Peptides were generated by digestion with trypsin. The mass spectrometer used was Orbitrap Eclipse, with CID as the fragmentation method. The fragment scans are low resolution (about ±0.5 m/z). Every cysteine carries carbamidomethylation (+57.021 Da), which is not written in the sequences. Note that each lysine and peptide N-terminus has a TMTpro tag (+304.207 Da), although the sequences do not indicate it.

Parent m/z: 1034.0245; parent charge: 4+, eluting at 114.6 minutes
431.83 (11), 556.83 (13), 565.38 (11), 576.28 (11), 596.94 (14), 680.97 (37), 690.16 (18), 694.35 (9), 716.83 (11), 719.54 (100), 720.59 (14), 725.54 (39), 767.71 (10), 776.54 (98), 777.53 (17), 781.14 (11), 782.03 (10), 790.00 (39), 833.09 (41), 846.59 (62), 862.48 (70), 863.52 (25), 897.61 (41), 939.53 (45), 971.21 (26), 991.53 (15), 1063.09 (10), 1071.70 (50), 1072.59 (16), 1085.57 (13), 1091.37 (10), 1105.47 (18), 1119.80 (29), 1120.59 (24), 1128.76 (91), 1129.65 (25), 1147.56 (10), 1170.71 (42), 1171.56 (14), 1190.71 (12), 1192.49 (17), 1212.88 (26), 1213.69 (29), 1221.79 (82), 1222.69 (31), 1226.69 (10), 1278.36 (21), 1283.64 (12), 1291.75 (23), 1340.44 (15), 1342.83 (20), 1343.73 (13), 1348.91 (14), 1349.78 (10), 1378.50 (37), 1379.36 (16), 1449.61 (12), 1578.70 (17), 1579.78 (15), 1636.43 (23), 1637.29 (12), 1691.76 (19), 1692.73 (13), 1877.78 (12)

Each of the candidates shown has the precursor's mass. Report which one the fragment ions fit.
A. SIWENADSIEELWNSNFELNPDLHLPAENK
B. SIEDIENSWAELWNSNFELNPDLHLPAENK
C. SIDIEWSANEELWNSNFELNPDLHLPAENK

SIEDIENSWAELWNSNFELNPDLHLPAENK, labeled B. Matched fragment ions of the b and y series: 24 for A, 26 for B and 24 for C.

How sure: 0.99
Peak annotations: y5²⁺ or b5²⁺ (431.83), y7²⁺ (556.83), y2 (565.38), b8²⁺ (596.94), y3 (694.35), y10²⁺ (719.54), b10²⁺ (725.54), y11²⁺ (776.54), b11²⁺ (790.00), y12²⁺ (833.09), b12²⁺ or y19-H2O³⁺ (846.59), y5 or b5 (862.48), y13²⁺ (897.61), b13²⁺ (939.53), y14²⁺ (971.21), b6 (991.53), y16²⁺ (1071.70), y25³⁺ (1091.37), b7 (1105.47), y17-H2O²⁺ (1119.80), y17²⁺ (1128.76), b17²⁺ (1170.71), b8 (1192.49), y18²⁺ (1221.79), y19²⁺ (1278.36), b19²⁺ (1291.75), y20²⁺ (1342.83), b20²⁺ (1348.91), y21²⁺ or b9 (1378.50), b10 (1449.61), b11 (1578.70), b25²⁺ or y25²⁺ (1636.43), b12 (1691.76), b12 13C (1692.73), b13 (1877.78)